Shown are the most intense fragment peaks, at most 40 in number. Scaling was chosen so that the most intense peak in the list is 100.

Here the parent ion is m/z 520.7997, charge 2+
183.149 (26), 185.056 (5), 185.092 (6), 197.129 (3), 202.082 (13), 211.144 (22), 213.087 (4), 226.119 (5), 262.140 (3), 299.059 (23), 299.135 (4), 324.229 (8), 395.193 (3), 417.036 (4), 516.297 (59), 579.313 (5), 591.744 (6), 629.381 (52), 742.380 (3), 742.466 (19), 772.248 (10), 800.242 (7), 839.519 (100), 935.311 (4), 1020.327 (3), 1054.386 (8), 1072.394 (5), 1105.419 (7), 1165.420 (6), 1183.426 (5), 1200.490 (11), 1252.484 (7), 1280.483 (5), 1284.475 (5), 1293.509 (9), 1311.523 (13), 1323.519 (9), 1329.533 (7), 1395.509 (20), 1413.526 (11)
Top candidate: SNPILPIMR
Match confidence: 99%
Mods: none; Elemental formula: C46H81N13O12S; Theoretical neutral mass: 1039.5848 Da; Share of listed intensity explained: 59%; Bond coverage: 4 of 8; From protein: Bud site selection protein 6 (BUD6, P41697); Protein positions: 689-697; Taxon: Saccharomyces cerevisiae; Neutral mass: 1039.585 Da
Assignments:
183.149 26 internal PI-CO
185.056 5 b2-NH3
185.092 6 ?
197.129 3 ?
202.082 13 b2
211.144 22 internal PI
213.087 4 ?
226.119 5 ?
262.140 3 ?
299.059 23 ?
299.135 4 b3
324.229 8 internal PIL
395.193 3 b4-NH3
417.036 4 ?
516.297 59 y4
579.313 5 ?
591.744 6 ?
629.381 52 y5
742.380 3 ?
742.466 19 y6
772.248 10 ?
800.242 7 ?
839.519 100 y7
935.311 4 ?
1020.327 3 ?
1054.386 8 ?
1072.394 5 ?
1105.419 7 ?
1165.420 6 ?
1183.426 5 ?
1200.490 11 ?
1252.484 7 ?
1280.483 5 ?
1284.475 5 ?
1293.509 9 ?
1311.523 13 ?
1323.519 9 ?
1329.533 7 ?
1395.509 20 ?
1413.526 11 ?

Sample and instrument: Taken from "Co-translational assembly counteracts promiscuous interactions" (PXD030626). Sample source (organism): Saccharomyces cerevisiae. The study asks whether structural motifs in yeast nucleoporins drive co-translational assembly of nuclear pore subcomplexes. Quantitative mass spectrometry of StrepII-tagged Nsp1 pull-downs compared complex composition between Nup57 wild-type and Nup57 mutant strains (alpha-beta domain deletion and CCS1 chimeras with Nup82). Strep-Tactin affinity pull-down eluates reduced (TCEP), alkylated (IAA), S-trap tryptic digestion, OASIS desalting; nano-LC C18 (50 cm) 90 min gradient, data-dependent HCD on Orbitrap Fusion Lumos. Experimental condition: material: affinity pull-down eluate. Digestion protease: trypsin. Analysis was carried out on Orbitrap Fusion Lumos. Where isotope peaks gave a fragment's charge, it was converted to its singly charged m/z.